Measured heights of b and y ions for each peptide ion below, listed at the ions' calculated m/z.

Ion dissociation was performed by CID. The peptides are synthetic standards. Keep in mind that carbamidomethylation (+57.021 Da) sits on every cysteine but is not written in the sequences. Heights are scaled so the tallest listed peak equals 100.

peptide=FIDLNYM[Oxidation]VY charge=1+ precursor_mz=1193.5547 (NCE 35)
376.187: 1 b(3)
428.185: 1 y(3)
489.271: 1 b(4)
591.248: 3 y(4)
603.314: 8 b(5)
705.291: 6 y(5)
766.377: 29 b(6)
818.375: 9 y(6)
913.412: 29 b(7)
933.402: 5 y(7)
1012.481: 100 b(8)
1046.486: 1 y(8)

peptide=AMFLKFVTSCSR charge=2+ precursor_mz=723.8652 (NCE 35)
203.085: 1 b(2)
262.151: 3 y(2)
350.153: 27 b(3)
355.169: 1 y(6)(2+)
419.238: 3 b(7)(2+)
422.182: 4 y(3)
463.237: 15 b(4)
492.750: 11 y(8)(2+)
509.214: 16 y(4)
513.278: 2 b(9)(2+)
549.292: 11 y(9)(2+)
591.332: 10 b(5)
593.293: 10 b(10)(2+)
610.261: 41 y(5)
622.826: 32 y(10)(2+)
688.347: 11 y(11)(2+)
709.330: 53 y(6)
738.401: 14 b(6)
837.469: 15 b(7)
856.398: 100 y(7)
938.517: 6 b(8)
984.493: 41 y(8)
1025.549: 4 b(9)
1097.577: 12 y(9)
1185.579: 4 b(10)
1244.646: 5 y(10)
1272.612: 5 b(11)

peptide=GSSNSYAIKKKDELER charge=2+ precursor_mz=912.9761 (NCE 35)
304.162: 2 y(2)
346.136: 1 b(4)
417.246: 17 y(3)
433.168: 2 b(5)
523.304: 2 y(8)(2+)
546.288: 72 y(4)
579.846: 2 y(9)(2+)
596.231: 3 b(6)
615.364: 8 y(10)(2+)
640.336: 1 b(12)(2+)
661.315: 38 y(5)
667.268: 4 b(7)
696.896: 13 y(11)(2+)
740.412: 17 y(12)(2+)
761.399: 2 b(14)(2+)
780.352: 10 b(8)
789.410: 69 y(6)
797.433: 12 y(13)(2+)
825.920: 4 b(15)(2+)
840.949: 18 y(14)(2+)
884.465: 3 y(15)(2+)
917.505: 36 y(7)
1036.542: 26 b(10)
1045.600: 100 y(8)
1158.684: 50 y(9)
1164.637: 15 b(11)
1229.721: 49 y(10)
1279.664: 49 b(12)
1392.785: 12 y(11)
1408.707: 10 b(13)
1479.817: 5 y(12)
1521.791: 2 b(14)
1593.859: 1 y(13)
1650.833: 17 b(15)
1680.891: 1 y(14)

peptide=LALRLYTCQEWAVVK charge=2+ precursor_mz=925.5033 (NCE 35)
298.213: 2 b(3)
345.250: 10 y(3)
416.258: 9 b(7)(2+)
416.287: 9 y(4)
430.237: 1 y(7)(2+)
454.314: 11 b(4)
496.273: 1 b(8)(2+)
510.253: 1 y(8)(2+)
560.303: 4 b(9)(2+)
560.776: 4 y(9)(2+)
567.398: 7 b(5)
602.366: 27 y(5)
624.824: 19 b(10)(2+)
642.308: 2 y(10)(2+)
698.850: 2 y(11)(2+)
717.864: 48 b(11)(2+)
730.461: 30 b(6)
731.409: 19 y(6)
753.382: 100 b(12)(2+)
802.916: 28 b(13)(2+)
831.509: 14 b(7)
833.443: 9 y(13)(2+)
852.451: 8 b(14)(2+)
859.467: 8 y(7)
991.539: 12 b(8)
1019.498: 10 y(8)
1119.598: 17 b(9)
1120.546: 20 y(9)
1248.641: 70 b(10)
1283.609: 8 y(10)
1396.693: 7 y(11)
1434.720: 19 b(11)
1505.757: 37 b(12)
1552.794: 1 y(12)
1604.825: 63 b(13)
1665.878: 1 y(13)
1703.894: 30 b(14)

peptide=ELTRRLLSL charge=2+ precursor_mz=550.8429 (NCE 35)
219.134: 16 y(2)
243.134: 2 b(2)
301.205: 1 y(5)(2+)
328.696: 12 b(5)(2+)
332.218: 3 y(3)
344.182: 1 b(3)
379.256: 3 y(6)(2+)
385.238: 9 b(6)(2+)
429.780: 23 y(7)(2+)
441.780: 18 b(7)(2+)
445.302: 2 y(4)
485.296: 84 b(8)(2+)
486.322: 100 y(8)(2+)
500.283: 4 b(4)
601.403: 9 y(5)
656.384: 3 b(5)
757.504: 1 y(6)
769.468: 1 b(6)
858.552: 1 y(7)
882.552: 1 b(7)
969.584: 1 b(8)
971.636: 1 y(8)

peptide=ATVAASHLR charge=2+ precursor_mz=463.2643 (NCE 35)
173.092: 9 b(2)
175.119: 18 y(1)
272.160: 15 b(3)
288.203: 11 y(2)
292.169: 6 y(5)(2+)
327.688: 22 y(6)(2+)
343.198: 19 b(4)
376.208: 9 b(8)(2+)
377.222: 100 y(7)(2+)
414.235: 17 b(5)
425.262: 22 y(3)
427.746: 31 y(8)(2+)
501.267: 8 b(6)
512.294: 46 y(4)
583.331: 65 y(5)
638.326: 9 b(7)
654.368: 63 y(6)
751.410: 15 b(8)
753.437: 28 y(7)
854.484: 2 y(8)

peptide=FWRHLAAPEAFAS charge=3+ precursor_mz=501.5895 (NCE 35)
177.087: 4 y(2)
314.161: 1 b(4)(2+)
324.155: 1 y(3)
334.155: 1 b(2)
370.703: 3 b(5)(2+)
395.193: 1 y(4)
406.222: 3 b(6)(2+)
441.740: 7 b(7)(2+)
490.256: 2 b(3)
490.267: 2 b(8)(2+)
554.788: 1 b(9)(2+)
585.307: 1 y(11)(2+)
590.307: 19 b(10)(2+)
621.288: 1 y(6)
627.315: 1 b(4)
663.841: 76 b(11)(2+)
678.346: 1 y(12)(2+)
692.325: 1 y(7)
699.359: 100 b(12)(2+)
740.399: 1 b(5)
763.362: 1 y(8)
811.436: 1 b(6)
882.473: 1 b(7)
1013.505: 1 y(10)
1179.606: 1 b(10)

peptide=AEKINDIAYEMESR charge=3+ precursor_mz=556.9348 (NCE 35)
165.095: 1 b(3)(2+)
175.119: 2 y(1)
196.100: 1 y(3)(2+)
201.087: 5 b(2)
221.637: 1 b(4)(2+)
262.151: 28 y(2)
278.658: 1 b(5)(2+)
326.142: 7 y(5)(2+)
329.182: 10 b(3)
336.172: 4 b(6)(2+)
391.194: 45 y(3)
392.714: 35 b(7)(2+)
407.674: 73 y(6)(2+)
428.232: 54 b(8)(2+)
442.266: 17 b(4)
443.192: 33 y(7)(2+)
499.734: 5 y(8)(2+)
509.764: 35 b(9)(2+)
522.234: 100 y(4)
556.309: 1 b(5)
557.248: 1 y(9)(2+)
574.285: 28 b(10)(2+)
614.269: 3 y(10)(2+)
639.805: 31 b(11)(2+)
651.277: 80 y(5)
670.811: 2 y(11)(2+)
671.336: 61 b(6)
704.327: 25 b(12)(2+)
734.859: 6 y(12)(2+)
747.843: 6 b(13)(2+)
784.420: 47 b(7)
799.380: 2 y(13)(2+)
814.340: 81 y(6)
855.457: 62 b(8)
885.377: 57 y(7)
998.461: 1 y(8)
1018.520: 9 b(9)
1113.488: 1 y(9)
1147.563: 3 b(10)
1278.604: 1 b(11)